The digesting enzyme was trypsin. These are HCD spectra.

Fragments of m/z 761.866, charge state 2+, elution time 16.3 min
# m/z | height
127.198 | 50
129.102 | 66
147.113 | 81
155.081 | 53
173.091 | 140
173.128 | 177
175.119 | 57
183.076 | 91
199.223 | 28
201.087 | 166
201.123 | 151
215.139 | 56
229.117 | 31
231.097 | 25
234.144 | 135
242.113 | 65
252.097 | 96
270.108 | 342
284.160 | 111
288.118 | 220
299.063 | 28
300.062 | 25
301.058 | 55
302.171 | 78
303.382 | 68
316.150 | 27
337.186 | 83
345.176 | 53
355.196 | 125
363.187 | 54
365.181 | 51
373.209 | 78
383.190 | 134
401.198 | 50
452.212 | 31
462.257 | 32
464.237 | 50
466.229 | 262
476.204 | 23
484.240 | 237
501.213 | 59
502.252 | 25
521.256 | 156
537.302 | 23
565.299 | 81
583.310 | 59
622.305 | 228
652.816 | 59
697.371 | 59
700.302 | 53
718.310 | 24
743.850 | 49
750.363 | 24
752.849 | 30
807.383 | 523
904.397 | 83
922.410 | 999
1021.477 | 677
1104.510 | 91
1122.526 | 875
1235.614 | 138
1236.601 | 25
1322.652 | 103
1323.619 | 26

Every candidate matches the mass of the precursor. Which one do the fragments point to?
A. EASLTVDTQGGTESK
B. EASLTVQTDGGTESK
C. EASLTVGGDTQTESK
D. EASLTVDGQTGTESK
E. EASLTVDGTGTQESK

(D)
Matched b and y ions per candidate: 15 for A, 14 for B, 13 for C, 17 for D and 14 for E.

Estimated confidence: confident, 99%
Peaks accounted for: y1-H2O 129.102 | y1 147.113 | a2 173.091 | int. SL-CO 173.128 | b2-H2O 183.076 | b2 201.087 | int. SL 201.123 | int. LT 215.139 | int. TE 231.097 | y2 234.144 | b3-H2O 270.108 | int. SLT-H2O 284.160 | b3 288.118 | int. SLT 302.171 | int. TVD 316.150 | y3-H2O 345.176 | y3 363.187 | a4 373.209 | b4-H2O 383.190 | b4 401.198 | y4 464.237 | b5-H2O 484.240 | b5 502.252 | y5 521.256 | b6-H2O 583.310 | y6 622.305 | y13-H2O^2 652.816 | y7 750.363 | y8 807.383 | y9-H2O 904.397 | y9 922.410 | y10 1021.477 | y11-H2O 1104.510 | y11 1122.526 | y12 1235.614 | y13 1322.652